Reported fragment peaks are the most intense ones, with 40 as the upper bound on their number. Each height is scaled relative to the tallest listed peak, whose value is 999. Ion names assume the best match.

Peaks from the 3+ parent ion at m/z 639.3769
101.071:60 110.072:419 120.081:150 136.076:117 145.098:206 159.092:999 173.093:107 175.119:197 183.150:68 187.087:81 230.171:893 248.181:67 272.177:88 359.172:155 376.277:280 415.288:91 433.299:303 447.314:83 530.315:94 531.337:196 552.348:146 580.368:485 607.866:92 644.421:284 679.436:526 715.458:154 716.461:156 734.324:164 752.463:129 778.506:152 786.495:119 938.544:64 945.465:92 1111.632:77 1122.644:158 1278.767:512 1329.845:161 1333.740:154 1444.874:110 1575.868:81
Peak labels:
- 376.277: y1
- 433.299: y2
- 580.368: y3
- 679.436: y4
- 778.506: y5
- 1329.845: y8
- 1444.874: y9
- 173.093: b2
- 359.172: b3
- 415.288: y2-H2O
- 145.098: a2
- 530.315: internal-DGK[TMT6plex]
- 552.348: internal-GK[TMT6plex]H
- 110.072: imm. H
- 120.081: imm. F
- 159.092: imm. W
- 230.171: intact tag
Leading candidate: TAWLDGK[TMT6plex]HVVFGK[TMT6plex] (0.99)
PTMs: a TMT 6/10/11-plex tag on K7 and a TMT 6/10/11-plex tag on K13 | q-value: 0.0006 | Protein: Peptidyl-prolyl cis-trans isomerase B (PPIB, P23284)

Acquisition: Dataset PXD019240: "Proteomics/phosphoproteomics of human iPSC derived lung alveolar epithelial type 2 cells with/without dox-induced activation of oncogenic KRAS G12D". The specimen is from Homo sapiens. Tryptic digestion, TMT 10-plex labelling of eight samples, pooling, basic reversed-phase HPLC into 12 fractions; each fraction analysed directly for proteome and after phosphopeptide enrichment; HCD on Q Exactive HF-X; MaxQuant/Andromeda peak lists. Cleaved with trypsin. The instrument in this experiment was Q Exactive HF-X. Fragment peaks have been charge-reduced to 1+ wherever their charge could be determined.